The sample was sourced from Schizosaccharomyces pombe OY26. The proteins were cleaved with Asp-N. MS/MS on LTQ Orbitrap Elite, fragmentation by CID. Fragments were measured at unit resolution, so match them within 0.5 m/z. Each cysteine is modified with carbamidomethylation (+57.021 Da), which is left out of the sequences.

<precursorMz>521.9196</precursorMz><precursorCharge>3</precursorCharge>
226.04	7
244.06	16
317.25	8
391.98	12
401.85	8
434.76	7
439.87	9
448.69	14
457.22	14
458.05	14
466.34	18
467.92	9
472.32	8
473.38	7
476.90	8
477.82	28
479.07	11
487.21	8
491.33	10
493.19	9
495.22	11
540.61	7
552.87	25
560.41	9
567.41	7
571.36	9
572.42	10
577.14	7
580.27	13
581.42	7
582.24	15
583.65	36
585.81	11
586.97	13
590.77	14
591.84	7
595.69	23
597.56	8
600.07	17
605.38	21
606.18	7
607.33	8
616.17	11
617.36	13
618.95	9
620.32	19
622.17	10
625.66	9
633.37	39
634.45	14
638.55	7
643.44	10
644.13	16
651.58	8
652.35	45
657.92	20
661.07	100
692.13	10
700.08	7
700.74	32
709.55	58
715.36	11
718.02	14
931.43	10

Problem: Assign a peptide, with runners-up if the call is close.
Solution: DQSRLDSELKNMQ [secure]

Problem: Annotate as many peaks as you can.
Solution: b(2)-H2O+ 226.04, b(2)+ 244.06, y(5)++ 317.25, b(7)++ 401.85, b(8)++ 466.34, b(4)+ 487.21, b(5)-H2O+ 582.24, b(10)++ 586.97, y(10)++ 617.36, y(5)+ 633.37, y(5)+ iso1 634.45, b(11)++ 644.13, y(11)++ 661.07, b(12)-H2O++ or b(12)-NH3++ 700.74, b(12)++ 709.55, b(6)+ 715.36, b(8)+ 931.43

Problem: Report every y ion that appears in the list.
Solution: y5, y10 and y11.